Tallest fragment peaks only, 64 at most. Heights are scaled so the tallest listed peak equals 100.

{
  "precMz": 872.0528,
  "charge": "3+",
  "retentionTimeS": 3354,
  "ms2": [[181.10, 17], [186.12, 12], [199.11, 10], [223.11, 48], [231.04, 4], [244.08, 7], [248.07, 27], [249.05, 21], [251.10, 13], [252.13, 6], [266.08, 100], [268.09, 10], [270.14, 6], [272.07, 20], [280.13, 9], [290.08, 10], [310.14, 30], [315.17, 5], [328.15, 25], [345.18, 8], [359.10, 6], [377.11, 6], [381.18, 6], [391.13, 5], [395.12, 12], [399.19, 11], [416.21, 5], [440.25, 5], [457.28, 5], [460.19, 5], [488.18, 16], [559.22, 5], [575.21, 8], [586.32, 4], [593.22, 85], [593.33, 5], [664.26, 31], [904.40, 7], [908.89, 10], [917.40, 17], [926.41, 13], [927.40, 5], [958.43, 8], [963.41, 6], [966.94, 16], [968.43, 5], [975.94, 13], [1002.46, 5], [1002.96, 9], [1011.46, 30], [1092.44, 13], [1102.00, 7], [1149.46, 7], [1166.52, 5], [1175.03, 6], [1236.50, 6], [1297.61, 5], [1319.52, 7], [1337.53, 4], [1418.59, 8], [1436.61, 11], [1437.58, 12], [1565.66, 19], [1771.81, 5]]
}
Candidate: SYSC[+57.0215]QVTHEGSTVEK[+57.0215]TVAPTEC[+57.0215]S
Reliability: 60%
Alternatives: SYSC[+57.0215]QVTHEGSTVE[+57.0215]KTVAPTEC[+57.0215]S (confidence 10%)
Observed mass: 2613.137 Da
Fragment matches, assuming the first: 266.08 y2 | 593.22 y5 | 223.11 a2 | 664.26 y6 | 1011.46 b18++ | 310.14 a3 | 248.07 y2-H2O | 328.15 internal PTE | 272.07 internal EC[+57.0215]-H2O | 1565.66 b14 | 917.40 b16-H2O++ | 181.10 internal PT-H2O | 488.18 internal PTEC[+57.0215] | 966.94 b17-H2O++ | 975.94 b17++ | 926.41 b16++ | 251.10 b2 | 1092.44 b9 | 395.12 y3 | 399.19 internal APTE | 1436.61 b13 | 290.08 internal EC[+57.0215] | 199.11 internal PT | 1002.96 b18-NH3++ | 575.21 y5-H2O | 1418.59 b13-H2O | 345.18 internal GSTV | 1102.00 b20-NH3++ | 1149.46 b10 | 1319.52 b12-H2O | 963.41 b8 | 1175.03 b21++ | 377.11 y3-H2O | 270.14 internal APT | 1236.50 b11 | 252.13 internal APT-H2O | 1002.46 b18-H2O++ | 457.28 internal K[+57.0215]TVA | 416.21 internal EK[+57.0215]T | 315.17 internal EK[+57.0215] | 1166.52 b21-NH3++ | 391.13 internal TEC[+57.0215] | 1337.53 b12

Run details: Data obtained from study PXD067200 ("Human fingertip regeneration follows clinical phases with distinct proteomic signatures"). Organism(s): Homo sapiens. Digested with trypsin. Analysis was carried out on Q Exactive HF.